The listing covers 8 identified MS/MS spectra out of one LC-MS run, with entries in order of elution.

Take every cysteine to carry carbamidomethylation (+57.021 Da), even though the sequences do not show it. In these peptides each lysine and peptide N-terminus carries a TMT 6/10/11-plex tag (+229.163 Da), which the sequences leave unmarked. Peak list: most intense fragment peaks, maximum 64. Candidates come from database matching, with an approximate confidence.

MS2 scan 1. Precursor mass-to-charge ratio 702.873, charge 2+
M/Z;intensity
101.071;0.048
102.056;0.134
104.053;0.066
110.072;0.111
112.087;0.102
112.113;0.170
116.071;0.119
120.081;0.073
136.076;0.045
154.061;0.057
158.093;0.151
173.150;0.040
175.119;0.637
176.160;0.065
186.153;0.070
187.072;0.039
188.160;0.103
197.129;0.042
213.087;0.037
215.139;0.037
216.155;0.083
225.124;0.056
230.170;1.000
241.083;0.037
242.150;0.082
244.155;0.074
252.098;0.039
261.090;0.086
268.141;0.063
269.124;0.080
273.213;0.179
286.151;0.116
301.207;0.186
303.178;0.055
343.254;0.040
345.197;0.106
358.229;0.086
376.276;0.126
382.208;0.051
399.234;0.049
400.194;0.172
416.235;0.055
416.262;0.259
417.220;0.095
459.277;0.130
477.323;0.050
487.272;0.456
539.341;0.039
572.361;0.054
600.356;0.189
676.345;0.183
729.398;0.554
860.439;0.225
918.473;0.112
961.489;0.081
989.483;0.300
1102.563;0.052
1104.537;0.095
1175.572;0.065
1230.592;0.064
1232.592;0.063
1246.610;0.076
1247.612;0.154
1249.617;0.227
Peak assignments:
y1 +R	175.119
y2 +Q	303.178
y3 +L	416.262
y5 +ME	676.345
y7 +IE	918.473
y9 +GE	1104.537
b1 +A	301.207
b2 +G	358.229
b3 +E	487.272
b4 +I	600.356
b5 +E	729.398
b6 +M	860.439
b7 +E	989.483
b8 +L	1102.563
y1-NH3	158.093
y2-NH3	286.151
y3-NH3	399.234
a1	273.213
a3	459.277
a4	572.361
a7	961.489
int GE	187.072
int LQ	242.150
int EM	261.090
immonium Q	101.071
immonium E	102.056
immonium M	104.053
immonium R-NH3	112.087
tag ion	230.170
Best match: AGEIEMELQR (confidence 0.99)
Formula: C56[13C]4H102N15[15N]O20S
Backbone bonds with an ion: 9 of 9
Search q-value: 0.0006

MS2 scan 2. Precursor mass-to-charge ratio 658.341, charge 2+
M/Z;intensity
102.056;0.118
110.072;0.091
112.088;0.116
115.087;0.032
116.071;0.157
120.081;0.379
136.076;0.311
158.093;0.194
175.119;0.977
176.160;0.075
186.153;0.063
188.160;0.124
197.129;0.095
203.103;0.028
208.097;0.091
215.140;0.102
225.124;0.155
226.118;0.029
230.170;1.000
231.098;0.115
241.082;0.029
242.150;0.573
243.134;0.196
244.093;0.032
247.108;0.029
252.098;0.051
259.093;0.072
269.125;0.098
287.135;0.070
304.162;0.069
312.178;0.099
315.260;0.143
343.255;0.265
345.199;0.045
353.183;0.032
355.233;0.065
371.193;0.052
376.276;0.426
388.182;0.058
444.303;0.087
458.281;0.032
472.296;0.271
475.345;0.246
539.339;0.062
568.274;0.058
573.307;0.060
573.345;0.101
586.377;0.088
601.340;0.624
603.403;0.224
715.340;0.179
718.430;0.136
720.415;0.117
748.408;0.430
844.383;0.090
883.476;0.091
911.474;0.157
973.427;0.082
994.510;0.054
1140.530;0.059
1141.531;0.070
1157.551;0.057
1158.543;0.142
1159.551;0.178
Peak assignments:
y1 +R	175.119
y2 +E	304.162
y4 +YT	568.274
y5 +F	715.340
y6 +E	844.383
y7 +E	973.427
b1 +L	343.255
b2 +E	472.296
b3 +E	601.340
b4 +F	748.408
b5 +Y	911.474
y1-NH3	158.093
y2-NH3	287.135
y3-NH3	388.182
b6-H2O	994.510
a1	315.260
a2	444.303
a3	573.345
a4	720.415
a5	883.476
int TE-CO	203.103
int TE	231.098
int EE-H2O	241.082
int EE	259.093
immonium E	102.056
immonium R-NH3	112.088
immonium F	120.081
immonium Y	136.076
tag ion	230.170
Best match: LEEFYTER (confidence 0.99)
Formula: C57[13C]4H91N12[15N]O19
Backbone bonds with an ion: 7 of 7
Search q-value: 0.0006

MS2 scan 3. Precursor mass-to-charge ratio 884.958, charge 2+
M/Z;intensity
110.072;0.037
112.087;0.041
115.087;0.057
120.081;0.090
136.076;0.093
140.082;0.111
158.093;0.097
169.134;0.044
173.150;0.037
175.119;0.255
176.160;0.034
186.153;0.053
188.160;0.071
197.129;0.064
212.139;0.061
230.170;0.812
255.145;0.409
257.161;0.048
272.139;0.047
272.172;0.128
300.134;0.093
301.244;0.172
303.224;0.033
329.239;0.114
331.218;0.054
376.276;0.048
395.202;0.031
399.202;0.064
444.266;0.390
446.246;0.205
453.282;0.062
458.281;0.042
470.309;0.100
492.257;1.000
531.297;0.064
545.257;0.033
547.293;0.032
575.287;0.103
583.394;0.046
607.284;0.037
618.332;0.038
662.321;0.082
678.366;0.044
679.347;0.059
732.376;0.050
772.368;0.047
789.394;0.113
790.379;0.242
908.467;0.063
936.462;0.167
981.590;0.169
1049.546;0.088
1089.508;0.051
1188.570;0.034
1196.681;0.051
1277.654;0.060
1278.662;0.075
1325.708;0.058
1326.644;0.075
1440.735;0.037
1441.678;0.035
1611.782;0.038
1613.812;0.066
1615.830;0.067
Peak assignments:
y1 +R	175.119
y2 +P	272.172
y4 +GY	492.257
y5 +D	607.284
b1 +V	329.239
b2 +D	444.266
b3 +S	531.297
b4 +S	618.332
b5 +N	732.376
b6 +G	789.394
b7 +F	936.462
b8 +L	1049.546
b10 +ID	1277.654
y1-NH3	158.093
y2-NH3	255.145
b6-NH3	772.368
a1	301.244
a7	908.467
immonium R-NH3	112.087
immonium F	120.081
immonium Y	136.076
tag ion	230.170
b10 13C	1278.662
Best match: VDSSNGFLIDGYPR (confidence 0.99)
Formula: C76[13C]4H122N19[15N]O25
Backbone bonds with an ion: 12 of 13
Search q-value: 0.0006

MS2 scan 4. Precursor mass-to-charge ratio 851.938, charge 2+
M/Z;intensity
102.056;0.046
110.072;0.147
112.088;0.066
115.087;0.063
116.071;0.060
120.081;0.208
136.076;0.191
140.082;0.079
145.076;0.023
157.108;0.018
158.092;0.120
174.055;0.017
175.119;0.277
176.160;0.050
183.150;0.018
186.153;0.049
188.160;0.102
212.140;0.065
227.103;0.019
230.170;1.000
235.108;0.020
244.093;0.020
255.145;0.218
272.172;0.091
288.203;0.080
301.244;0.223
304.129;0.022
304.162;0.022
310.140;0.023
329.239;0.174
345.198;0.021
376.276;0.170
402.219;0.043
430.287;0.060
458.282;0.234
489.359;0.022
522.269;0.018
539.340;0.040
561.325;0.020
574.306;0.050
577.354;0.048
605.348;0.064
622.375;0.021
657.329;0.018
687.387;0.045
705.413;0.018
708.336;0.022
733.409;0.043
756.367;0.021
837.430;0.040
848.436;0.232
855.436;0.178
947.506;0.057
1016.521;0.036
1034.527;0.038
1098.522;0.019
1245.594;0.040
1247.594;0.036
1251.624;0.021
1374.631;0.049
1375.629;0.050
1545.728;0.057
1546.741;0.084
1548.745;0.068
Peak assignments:
y1 +R	175.119
y2 +P	272.172
y4 +SY	522.269
y6 +SF	756.367
y7 +V	855.436
y9 +QD	1098.522
y10 +F	1245.594
y11 +E	1374.631
b1 +V	329.239
b2 +E	458.282
b3 +F	605.348
b4 +Q	733.409
b5 +D	848.436
b6 +V	947.506
b7 +S	1034.527
y1-H2O	157.108
y1-NH3	158.092
y2-NH3	255.145
y7-H2O	837.430
b7-H2O	1016.521
a1	301.244
a2	430.287
a3	577.354
a4	705.413
int SF	235.108
int QD	244.093
immonium E	102.056
immonium R-NH3	112.088
immonium F	120.081
immonium Y	136.076
tag ion	230.170
y11 13C	1375.629
Best match: VEFQDVSFSYPR (confidence 0.99)
Formula: C76[13C]4H116N17[15N]O23
Backbone bonds with an ion: 10 of 11
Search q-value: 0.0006

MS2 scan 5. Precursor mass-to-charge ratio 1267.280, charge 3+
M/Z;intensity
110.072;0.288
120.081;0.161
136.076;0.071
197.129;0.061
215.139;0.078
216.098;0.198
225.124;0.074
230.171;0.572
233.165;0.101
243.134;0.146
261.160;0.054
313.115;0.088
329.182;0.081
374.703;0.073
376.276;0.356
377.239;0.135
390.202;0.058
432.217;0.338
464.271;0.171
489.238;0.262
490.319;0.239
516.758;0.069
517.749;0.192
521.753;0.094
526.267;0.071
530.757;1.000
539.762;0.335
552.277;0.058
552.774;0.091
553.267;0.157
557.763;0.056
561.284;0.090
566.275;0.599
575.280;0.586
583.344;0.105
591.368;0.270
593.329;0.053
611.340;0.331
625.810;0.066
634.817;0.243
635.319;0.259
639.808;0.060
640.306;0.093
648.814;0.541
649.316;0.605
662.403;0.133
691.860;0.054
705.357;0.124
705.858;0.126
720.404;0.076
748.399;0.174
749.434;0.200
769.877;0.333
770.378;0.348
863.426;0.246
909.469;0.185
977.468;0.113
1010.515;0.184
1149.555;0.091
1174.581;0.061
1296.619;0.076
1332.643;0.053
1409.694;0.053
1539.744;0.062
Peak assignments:
y1 +K	376.276
y2 +N	490.319
y3 +T	591.368
y4 +A	662.403
y5 +S	749.434
y6 +C	909.469
y7 +T	1010.515
b1 +F	377.239
b2 +S	464.271
b3 +F	611.340
b4 +H	748.399
b4++	374.703
b5 +D	863.426
b5++	432.217
b6 +N	977.468
b6++	489.238
b7++ +T	539.762
b8 +A	1149.555
b8++	575.280
b9 +F	1296.619
b9++	648.814
b10 +L	1409.694
b10++	705.357
b11++ +E	769.877
b3-H2O	593.329
b7-H2O++	530.757
b8-H2O++	566.275
b9-H2O++	639.808
b9-NH3++	640.306
a3	583.344
a4	720.404
int LE-CO	215.139
int NT	216.098
int LE-H2O	225.124
int FL-CO	233.165
int LE	243.134
int FL	261.160
int ISQ	329.182
int FLE	390.202
immonium H	110.072
immonium F	120.081
immonium Y	136.076
tag ion	230.171
b9++ 13C	649.316
b10++ 13C	705.858
b11++ 13C	770.378
Best match: FSFHDNTAFLEISQLEGTDSGTYTCSATNK (confidence 0.99)
Formula: C160[13C]8H253N39[15N]2O57S
Backbone bonds with an ion: 18 of 29
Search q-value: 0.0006

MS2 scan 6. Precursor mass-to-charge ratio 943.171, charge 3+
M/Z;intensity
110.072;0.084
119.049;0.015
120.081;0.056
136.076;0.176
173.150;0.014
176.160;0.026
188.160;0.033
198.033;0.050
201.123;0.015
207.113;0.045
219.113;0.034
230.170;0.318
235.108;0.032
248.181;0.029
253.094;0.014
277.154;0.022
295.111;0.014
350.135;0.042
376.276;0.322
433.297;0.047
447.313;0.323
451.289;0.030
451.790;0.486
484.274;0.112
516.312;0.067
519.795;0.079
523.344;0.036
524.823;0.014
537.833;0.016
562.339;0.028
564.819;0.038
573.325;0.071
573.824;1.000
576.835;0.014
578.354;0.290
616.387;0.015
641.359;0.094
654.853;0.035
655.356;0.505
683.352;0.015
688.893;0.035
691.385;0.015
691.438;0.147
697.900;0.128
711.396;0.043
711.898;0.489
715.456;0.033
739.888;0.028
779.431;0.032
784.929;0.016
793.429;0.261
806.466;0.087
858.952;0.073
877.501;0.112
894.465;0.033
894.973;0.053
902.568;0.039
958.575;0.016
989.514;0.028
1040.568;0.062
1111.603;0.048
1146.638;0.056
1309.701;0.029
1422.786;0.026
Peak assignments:
y1 +K	376.276
y2 +A	447.313
y3 +M	578.354
y4 +I	691.438
y5 +D	806.466
y6 +A	877.501
y7 +Y	1040.568
y8 +A	1111.603
b4	902.568
b4++	451.790
b5++ +E	516.312
b6 +D	1146.638
b6++	573.824
b7 +Y	1309.701
b7++	655.356
b8 +L	1422.786
b8++	711.898
b9++ +Y	793.429
b10++ +M	858.952
b11++ +A	894.465
b6-H2O++	564.819
int AY-CO	207.113
int AY	235.108
int YL	277.154
int YM	295.111
int YAD	350.135
immonium Y	136.076
tag ion	230.170
b11++ 13C	894.973
Best match: SKLDEDYLYMAYADIMAK (confidence 0.99)
Formula: C120[13C]12H206N23[15N]3O37S2
Backbone bonds with an ion: 14 of 17
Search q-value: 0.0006

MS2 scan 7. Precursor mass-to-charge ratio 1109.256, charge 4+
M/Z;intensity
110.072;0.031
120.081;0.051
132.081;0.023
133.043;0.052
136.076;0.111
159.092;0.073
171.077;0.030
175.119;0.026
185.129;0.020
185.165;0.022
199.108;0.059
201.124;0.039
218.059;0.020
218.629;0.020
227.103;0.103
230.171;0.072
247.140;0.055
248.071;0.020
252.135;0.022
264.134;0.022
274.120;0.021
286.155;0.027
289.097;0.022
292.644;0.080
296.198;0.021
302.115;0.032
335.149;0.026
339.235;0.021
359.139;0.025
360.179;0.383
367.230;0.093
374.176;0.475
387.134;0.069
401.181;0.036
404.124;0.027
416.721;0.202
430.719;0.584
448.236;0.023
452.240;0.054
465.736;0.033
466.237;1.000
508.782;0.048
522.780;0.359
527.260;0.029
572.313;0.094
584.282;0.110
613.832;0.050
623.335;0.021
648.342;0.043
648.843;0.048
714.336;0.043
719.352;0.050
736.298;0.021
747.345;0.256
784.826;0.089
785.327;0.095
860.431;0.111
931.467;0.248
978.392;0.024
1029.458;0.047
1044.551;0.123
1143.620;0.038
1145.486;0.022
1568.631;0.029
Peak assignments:
y1 +R	175.119
y2 +C	335.149
y3 +L	448.236
y5 +EH	714.336
y7 +WE	1029.458
y11++	736.298
y12 +P	1568.631
y12++	784.826
b1 +H	367.230
b2 +C	527.260
b2++	264.134
b3 +G	584.282
b3++	292.644
b4 +Y	747.345
b4++	374.176
b5 +L	860.431
b5++	430.719
b6 +A	931.467
b6++	466.237
b7 +L	1044.551
b7++	522.780
b8 +V	1143.620
b8++	572.313
b9-H2O++	613.832
a1	339.235
a4	719.352
int LA	185.129
int PE-CO	199.108
int VT	201.124
int CG	218.059
int PE	227.103
int SC	248.071
int LC	274.120
int WV	286.155
int CGA	289.097
int DW	302.115
int PEC	387.134
int DWV	401.181
int CGAD	404.124
immonium H	110.072
immonium F	120.081
immonium C(cam)	133.043
immonium Y	136.076
immonium W	159.092
tag ion	230.171
y12++ 13C	785.327
Best match: HCGYLALVTSLSCGADWVFIPECPPDDDWEEHLCR (confidence 0.90)
Formula: C192[13C]4H286N49[15N]O60S4
Backbone bonds with an ion: 15 of 34
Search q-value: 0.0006

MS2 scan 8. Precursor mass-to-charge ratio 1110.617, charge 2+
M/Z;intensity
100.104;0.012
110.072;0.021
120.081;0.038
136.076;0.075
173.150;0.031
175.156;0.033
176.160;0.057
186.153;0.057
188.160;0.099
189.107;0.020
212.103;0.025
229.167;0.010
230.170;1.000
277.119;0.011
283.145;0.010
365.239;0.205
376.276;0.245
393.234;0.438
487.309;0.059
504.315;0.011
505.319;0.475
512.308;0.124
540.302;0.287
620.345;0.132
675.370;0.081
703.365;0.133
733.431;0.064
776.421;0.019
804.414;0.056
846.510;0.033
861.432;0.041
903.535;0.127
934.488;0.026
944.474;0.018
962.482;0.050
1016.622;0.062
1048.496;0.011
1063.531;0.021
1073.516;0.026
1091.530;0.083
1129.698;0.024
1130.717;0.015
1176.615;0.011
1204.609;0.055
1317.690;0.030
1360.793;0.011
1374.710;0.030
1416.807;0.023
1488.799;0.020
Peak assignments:
y1 +K	376.276
y2 +E	505.319
y3 +D	620.345
y4 +I	733.431
y5 +L	846.510
y6 +G	903.535
y7 +L	1016.622
y8 +I	1129.698
y11 +GTE	1416.807
b1 +Y	393.234
b2 +F	540.302
b3 +Y	703.365
b4 +T	804.414
b5 +G	861.432
b6 +T	962.482
b7 +E	1091.530
b8 +I	1204.609
b9 +L	1317.690
b10 +G	1374.710
y2-H2O	487.309
b6-H2O	944.474
b7-H2O	1073.516
a1	365.239
a2	512.308
a3	675.370
a4	776.421
a6	934.488
a7	1063.531
a8	1176.615
immonium F	120.081
immonium Y	136.076
tag ion	230.170
Best match: YFYTGTEILGLIDEK (confidence 0.99)
Formula: C99[13C]8H164N18[15N]2O30
Backbone bonds with an ion: 14 of 14
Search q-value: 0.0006

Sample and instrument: This sample is of Mus musculus origin. Conditions of this sample: strain: C57BL/6 background; material: tibialis anterior muscle; health: mixed: healthy and Duchenne muscular dystrophy models; time: 80 weeks of age; multiplexed genotypes: wild type, mdx, mdx52 (3 mice each); fraction: IEF fraction 32. The sample was digested using trypsin. Fragmentation: HCD; instrument: Q Exactive.